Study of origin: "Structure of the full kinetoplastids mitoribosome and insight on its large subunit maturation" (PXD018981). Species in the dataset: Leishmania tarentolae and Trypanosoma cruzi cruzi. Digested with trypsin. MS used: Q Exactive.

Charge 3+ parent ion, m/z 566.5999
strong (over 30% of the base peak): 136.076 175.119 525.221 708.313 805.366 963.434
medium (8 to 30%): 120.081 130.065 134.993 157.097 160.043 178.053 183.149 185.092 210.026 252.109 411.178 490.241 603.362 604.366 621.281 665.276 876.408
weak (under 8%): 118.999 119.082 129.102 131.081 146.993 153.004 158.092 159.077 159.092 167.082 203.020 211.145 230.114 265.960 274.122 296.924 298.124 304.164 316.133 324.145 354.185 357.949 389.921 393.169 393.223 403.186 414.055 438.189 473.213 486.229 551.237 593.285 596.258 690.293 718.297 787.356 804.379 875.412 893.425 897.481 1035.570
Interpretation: SWHNPLSAPSMWER
Confidence: 0.99
Modified residues: none | Share of listed intensity explained: 65% | Backbone bonds with an ion: 11 of 13 | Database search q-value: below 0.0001 | Protein match: Uncharacterized protein (LtaPh_0301400, A0A640KCN9) | Observed mass: 1696.778 Da | Order not shown by the fragments: S1-W2, P5-L6
Marked peaks: 131.081 [int. SA-CO] | 157.097 [int. PS-CO] | 158.092 [y(1)-NH3] | 159.077 [int. SA] | 159.092 [W immonium] | 167.082 [int. PS-H2O] | 175.119 [y(1)] | 183.149 [int. PL-CO] | 185.092 [int. PS] | 211.145 [int. PL] | 252.109 [int. HN] | 274.122 [b(2)] | 298.124 [int. PSM-H2O] | 304.164 [y(2)] | 316.133 [int. PSM] | 324.145 [int. WH] | 393.169 [b(3)-H2O] | 403.186 [y(6)++] | 411.178 [b(3)] | 438.189 [int. WHN] | 473.213 [y(3)-NH3] | 490.241 [y(3)] | 525.221 [b(4)] | 621.281 [y(4)] | 708.313 [y(5)] | 787.356 [y(6)-H2O] | 804.379 [b(7)-H2O] | 805.366 [y(6)] | 875.412 [b(8)-H2O] | 876.408 [y(7)] | 893.425 [b(8)] | 963.434 [y(8)]